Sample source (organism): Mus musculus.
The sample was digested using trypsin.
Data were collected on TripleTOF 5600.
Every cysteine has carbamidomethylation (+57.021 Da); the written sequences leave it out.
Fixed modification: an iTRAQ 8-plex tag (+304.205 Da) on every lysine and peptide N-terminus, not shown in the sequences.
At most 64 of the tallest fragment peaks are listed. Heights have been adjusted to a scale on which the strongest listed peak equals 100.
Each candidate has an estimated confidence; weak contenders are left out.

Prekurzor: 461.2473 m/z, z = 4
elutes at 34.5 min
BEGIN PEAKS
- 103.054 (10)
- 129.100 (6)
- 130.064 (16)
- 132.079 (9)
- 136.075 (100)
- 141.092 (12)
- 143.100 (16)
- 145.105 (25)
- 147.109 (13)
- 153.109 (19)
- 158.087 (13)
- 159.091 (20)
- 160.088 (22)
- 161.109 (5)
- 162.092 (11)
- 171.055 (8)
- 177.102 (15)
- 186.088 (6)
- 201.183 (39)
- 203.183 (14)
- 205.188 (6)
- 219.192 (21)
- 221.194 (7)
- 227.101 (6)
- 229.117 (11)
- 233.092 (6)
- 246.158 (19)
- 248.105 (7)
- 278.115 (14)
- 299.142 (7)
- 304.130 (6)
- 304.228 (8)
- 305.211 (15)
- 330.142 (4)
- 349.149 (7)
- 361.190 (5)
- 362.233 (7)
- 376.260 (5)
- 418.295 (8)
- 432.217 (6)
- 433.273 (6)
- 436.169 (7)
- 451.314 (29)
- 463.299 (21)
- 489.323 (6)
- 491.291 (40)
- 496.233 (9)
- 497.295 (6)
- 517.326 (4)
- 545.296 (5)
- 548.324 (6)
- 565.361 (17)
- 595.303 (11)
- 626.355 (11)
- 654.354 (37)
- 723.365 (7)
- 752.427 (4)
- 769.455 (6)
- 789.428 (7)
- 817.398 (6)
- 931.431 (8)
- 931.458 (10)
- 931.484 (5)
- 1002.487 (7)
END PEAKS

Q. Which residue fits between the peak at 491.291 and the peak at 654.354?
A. That is a gap of 163.063, so it matches tyrosine (Y) (residue mass 163.063).

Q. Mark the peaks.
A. 451.31 = y1, 565.36 = y2, 769.46 = y4, 491.29 = b1, 654.35 = b2, 931.46 = b4, 1002.49 = b5, 752.43 = y4-NH3, 463.30 = a1, 626.36 = a2, 789.43 = a3, 349.15 = int. YNA, 136.08 = imm Y, 159.09 = imm W, 305.21 = intact tag

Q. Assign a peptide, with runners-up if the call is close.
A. {"WYYNAAGFNK": "high, 99%"}